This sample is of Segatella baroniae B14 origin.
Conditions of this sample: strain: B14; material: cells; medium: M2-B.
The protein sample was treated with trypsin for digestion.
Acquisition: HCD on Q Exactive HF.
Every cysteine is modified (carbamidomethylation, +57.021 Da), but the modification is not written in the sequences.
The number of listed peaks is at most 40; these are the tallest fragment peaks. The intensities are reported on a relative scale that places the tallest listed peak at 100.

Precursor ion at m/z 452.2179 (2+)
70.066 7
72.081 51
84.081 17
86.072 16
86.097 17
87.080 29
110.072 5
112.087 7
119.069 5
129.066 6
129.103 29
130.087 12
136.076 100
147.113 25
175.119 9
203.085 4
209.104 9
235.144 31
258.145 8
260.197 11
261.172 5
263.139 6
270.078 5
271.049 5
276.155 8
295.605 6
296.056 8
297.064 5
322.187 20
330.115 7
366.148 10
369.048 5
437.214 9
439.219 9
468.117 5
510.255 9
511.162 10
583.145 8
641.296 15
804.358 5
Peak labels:
y1	147.113
y2	276.155
y3	439.219
y4	510.255
y5	641.296
y6	804.358
b2	263.139
y1-H2O	129.103
y1-NH3	130.087
y2-H2O	258.145
a2	235.144
internal MA	203.085
internal YMA	366.148
imm(V)	72.081
imm(K-NH3)	84.081
imm(Y)	136.076
Best hit: VYMAYEK, firm
Modifications: none | Formula: C42H62N8O12S | Theoretical neutral mass: 902.4208 Da | Share of listed intensity explained: 61% | Cleavages seen: 6 of 6 | Protein's organism: Segatella baroniae | Order taken from the database: none